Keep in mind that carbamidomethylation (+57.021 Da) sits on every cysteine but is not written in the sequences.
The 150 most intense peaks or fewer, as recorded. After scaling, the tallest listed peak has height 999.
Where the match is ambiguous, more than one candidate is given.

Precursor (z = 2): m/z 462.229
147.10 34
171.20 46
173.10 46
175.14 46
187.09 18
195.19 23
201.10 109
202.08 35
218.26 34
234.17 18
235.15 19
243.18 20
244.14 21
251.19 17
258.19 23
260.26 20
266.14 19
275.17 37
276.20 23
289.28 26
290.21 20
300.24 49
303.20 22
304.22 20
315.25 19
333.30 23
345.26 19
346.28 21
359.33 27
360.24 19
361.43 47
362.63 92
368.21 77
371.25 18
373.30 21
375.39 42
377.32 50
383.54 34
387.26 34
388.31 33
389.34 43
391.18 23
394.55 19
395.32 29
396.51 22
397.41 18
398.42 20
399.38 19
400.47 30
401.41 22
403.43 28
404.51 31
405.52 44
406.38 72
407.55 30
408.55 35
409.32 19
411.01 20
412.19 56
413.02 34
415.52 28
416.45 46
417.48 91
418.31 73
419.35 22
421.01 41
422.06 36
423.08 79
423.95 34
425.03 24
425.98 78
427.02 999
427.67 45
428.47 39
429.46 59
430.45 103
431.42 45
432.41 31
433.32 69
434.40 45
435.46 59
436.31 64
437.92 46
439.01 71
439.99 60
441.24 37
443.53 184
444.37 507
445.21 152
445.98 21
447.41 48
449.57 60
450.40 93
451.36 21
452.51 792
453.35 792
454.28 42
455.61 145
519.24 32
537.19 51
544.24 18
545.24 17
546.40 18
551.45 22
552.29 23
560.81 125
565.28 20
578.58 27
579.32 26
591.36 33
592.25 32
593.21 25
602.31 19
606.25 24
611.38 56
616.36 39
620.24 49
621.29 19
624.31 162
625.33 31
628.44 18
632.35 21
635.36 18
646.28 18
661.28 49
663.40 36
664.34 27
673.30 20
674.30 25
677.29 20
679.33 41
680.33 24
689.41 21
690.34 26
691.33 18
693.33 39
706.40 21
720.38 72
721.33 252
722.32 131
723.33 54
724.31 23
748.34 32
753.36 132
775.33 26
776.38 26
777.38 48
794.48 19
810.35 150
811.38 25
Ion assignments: 147.10 (y1); 171.20 (b2); 201.10 (y2-NH3); 289.28 (y3); 300.24 (b3); 387.26 (b4); 453.35 (parent-H2O^2+); 624.31 (y6); 625.33 (y6 13C); 706.40 (b7); 753.36 (y7); 777.38 (b8); 810.35 (y8); 811.38 (y8 13C)
Best candidate: LGESTM(+15.99)AAK, probability 99%
Modified residues: oxidation on M6 | Molecular formula: C37H66N10O15S | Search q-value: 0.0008 | Precursor neutral mass: 922.443 Da

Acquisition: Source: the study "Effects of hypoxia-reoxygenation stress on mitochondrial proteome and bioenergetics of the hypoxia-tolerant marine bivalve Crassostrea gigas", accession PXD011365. The sample under study is from Magallana gigas. Experimental condition: material: gill mitochondria; extract: phosphoprotein-enriched mitochondrial proteins. Protease for the digest: trypsin. Fragment tolerance: 0.5 m/z.